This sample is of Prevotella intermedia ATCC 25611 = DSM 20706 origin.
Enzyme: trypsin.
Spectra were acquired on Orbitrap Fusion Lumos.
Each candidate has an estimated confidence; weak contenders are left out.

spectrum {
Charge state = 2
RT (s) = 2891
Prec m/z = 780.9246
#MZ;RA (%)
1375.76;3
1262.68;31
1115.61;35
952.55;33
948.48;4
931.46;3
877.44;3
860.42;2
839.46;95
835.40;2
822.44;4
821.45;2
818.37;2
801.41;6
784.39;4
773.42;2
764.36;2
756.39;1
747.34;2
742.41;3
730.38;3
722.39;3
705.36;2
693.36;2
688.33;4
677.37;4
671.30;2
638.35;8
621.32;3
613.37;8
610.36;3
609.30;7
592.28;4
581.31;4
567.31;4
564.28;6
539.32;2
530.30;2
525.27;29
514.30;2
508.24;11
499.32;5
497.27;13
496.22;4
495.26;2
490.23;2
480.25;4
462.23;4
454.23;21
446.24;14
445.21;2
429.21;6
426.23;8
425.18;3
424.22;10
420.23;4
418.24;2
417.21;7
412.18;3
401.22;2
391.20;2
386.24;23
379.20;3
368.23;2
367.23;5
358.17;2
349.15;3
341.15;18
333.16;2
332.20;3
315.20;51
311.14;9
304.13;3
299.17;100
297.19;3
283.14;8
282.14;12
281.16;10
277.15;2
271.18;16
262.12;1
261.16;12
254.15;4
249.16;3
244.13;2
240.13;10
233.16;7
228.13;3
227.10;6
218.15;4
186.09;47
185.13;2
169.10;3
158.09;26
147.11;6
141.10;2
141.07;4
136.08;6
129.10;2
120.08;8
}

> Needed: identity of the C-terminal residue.
Residue: lysine (K).

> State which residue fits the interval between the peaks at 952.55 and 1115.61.
A residue mass of 163.06, that of tyrosine (Y), matches the observed gap of 163.06.

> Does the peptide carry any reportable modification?
No.

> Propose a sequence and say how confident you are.
1. NALFYLPENLAPAK (confidence 99%)

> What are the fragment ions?
| m/z | ion |
|---|---|
| 120.08 | imm. F |
| 129.10 | y1-H2O |
| 136.08 | imm. Y |
| 141.10 | AP-CO internal |
| 147.11 | y1 |
| 158.09 | a2 |
| 169.10 | AP internal |
| 185.13 | AL internal |
| 186.09 | b2 |
| 218.15 | y2 |
| 227.10 | PE internal |
| 228.13 | NL internal |
| 233.16 | LF-CO internal |
| 240.13 | APA internal |
| 249.16 | YL-CO internal |
| 261.16 | LF internal |
| 271.18 | a3 |
| 277.15 | YL internal |
| 281.16 | b3-H2O |
| 282.14 | b3-NH3 |
| 283.14 | FY-CO internal |
| 297.19 | y3-H2O |
| 299.17 | b3 |
| 311.14 | FY internal |
| 315.20 | y3 |
| 332.20 | ALF internal |
| 341.15 | PEN internal |
| 368.23 | y4-H2O |
| 386.24 | y4 |
| 418.24 | a4 |
| 420.23 | y8^2+ |
| 424.22 | LFY internal |
| 429.21 | b4-NH3 |
| 446.24 | b4 |
| 454.23 | LPEN internal |
| 495.26 | ALFY internal |
| 499.32 | y5 |
| 525.27 | PENLA internal |
| 581.31 | a5 |
| 592.28 | b5-NH3 |
| 609.30 | b5 |
| 613.37 | y6 |
| 705.36 | b6-NH3 |
| 722.39 | b6 |
| 742.41 | y7 |
| 821.45 | y8-H2O |
| 822.44 | y8-NH3 |
| 839.46 | y8 |
| 931.46 | b8-NH3 |
| 948.48 | b8 |
| 952.55 | y9 |
| 1115.61 | y10 |
| 1262.68 | y11 |
| 1375.76 | y12 |

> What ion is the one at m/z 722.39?
The signal at m/z 722.39 corresponds to b6, namely the first 6 residues (NALFYL), charge 1+.